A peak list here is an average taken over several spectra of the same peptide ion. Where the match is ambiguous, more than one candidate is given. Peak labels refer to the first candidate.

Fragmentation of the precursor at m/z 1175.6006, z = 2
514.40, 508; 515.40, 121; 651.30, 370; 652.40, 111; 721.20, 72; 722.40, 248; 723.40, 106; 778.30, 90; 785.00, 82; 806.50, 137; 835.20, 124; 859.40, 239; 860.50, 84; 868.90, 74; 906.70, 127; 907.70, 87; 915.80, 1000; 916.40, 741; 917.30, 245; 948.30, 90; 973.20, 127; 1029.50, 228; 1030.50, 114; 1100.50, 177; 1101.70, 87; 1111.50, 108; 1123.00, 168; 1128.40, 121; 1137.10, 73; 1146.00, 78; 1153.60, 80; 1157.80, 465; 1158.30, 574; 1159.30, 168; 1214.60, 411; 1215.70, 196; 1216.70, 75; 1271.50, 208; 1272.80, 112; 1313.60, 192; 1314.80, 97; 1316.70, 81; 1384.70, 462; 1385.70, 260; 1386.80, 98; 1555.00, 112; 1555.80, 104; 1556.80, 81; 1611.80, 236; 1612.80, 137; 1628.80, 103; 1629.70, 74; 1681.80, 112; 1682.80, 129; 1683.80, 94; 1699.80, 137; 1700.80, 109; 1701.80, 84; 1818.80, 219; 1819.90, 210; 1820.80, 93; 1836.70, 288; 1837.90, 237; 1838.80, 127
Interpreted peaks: 514.40 is y4, 515.40 is y4 13C, 651.30 is y5, 652.40 is y5 13C, 721.20 is b6-H2O, 722.40 is y6, 723.40 is y6 13C, 778.30 is b7-H2O, 806.50 is y16++, 859.40 is y7, 860.50 is y7 13C, 915.80 is y18++, 916.40 is y8, 917.30 is y8 13C, 948.30 is b9-H2O, 973.20 is y19++, 1029.50 is y9, 1030.50 is y9 13C, 1100.50 is y10, 1101.70 is y10 13C, 1214.60 is y11, 1215.70 is y11 13C, 1313.60 is y12, 1384.70 is y13, 1385.70 is y13 13C, 1611.80 is y16, 1612.80 is y16 13C, 1628.80 is b16, 1629.70 is b16 13C, 1681.80 is b17-H2O, 1682.80 is y17 or b17-NH3, 1699.80 is b17, 1700.80 is b17 13C, 1818.80 is b18-H2O, 1819.90 is b18-H2O 13C, 1836.70 is b18
Peptide call: EYIDFAGGIAVNALGHAHPELR
Reliability: very high
Modified residues: none | Monoisotopic mass: 2349.1866 Da | Intensity explained: 68% | Source protein: Succinylornithine transaminase (astC, P77581) | Stretches of unproven order: E1-I3, F5-A6, G7-I9, P19-R22

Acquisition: Taxonomy: Escherichia coli. These are CID spectra. Fragment tolerance: 0.5 m/z.